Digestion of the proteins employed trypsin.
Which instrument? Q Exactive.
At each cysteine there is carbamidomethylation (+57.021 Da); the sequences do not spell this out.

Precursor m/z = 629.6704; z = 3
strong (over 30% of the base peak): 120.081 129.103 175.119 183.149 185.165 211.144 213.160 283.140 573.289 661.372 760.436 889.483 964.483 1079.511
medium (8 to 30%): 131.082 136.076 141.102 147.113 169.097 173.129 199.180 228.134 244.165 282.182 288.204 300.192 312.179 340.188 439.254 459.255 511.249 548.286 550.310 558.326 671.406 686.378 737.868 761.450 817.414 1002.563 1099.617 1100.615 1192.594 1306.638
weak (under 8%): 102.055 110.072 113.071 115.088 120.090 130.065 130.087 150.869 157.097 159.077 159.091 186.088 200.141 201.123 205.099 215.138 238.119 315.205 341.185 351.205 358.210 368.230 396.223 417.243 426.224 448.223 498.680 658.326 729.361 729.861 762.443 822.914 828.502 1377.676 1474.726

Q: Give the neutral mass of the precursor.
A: Neutral mass = 3 × (m/z − 1.00728) = 1885.989 Da.

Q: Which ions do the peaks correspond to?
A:
mz,ion
175.119,y1 +R
312.179,y2 +H
426.224,y3 +N
573.289,y4 +F
686.378,y5 +I
817.414,y6 +M
964.483,y7 +F
1079.511,y8 +D
1192.594,y9 +L
1306.638,y10 +N
1377.676,y11 +A
1474.726,y12 +P
737.868,y12^2+
213.160,b2 +IV
300.192,b3 +S
205.099,y3-NH3^2+
729.361,y12-NH3^2+
282.182,b3-H2O
185.165,a2
283.140,internal PAN
396.223,internal LPAN
511.249,internal PANLD
110.072,imm H
120.081,imm F
729.861,y12-NH3^2+ 13C

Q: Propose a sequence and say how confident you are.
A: IVSLPANLDFMIFNHR - almost certain, 99%

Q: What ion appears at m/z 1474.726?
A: m/z 1474.726 = y12; the last 12 residues (PANLDFMIFNHR), charge 1+.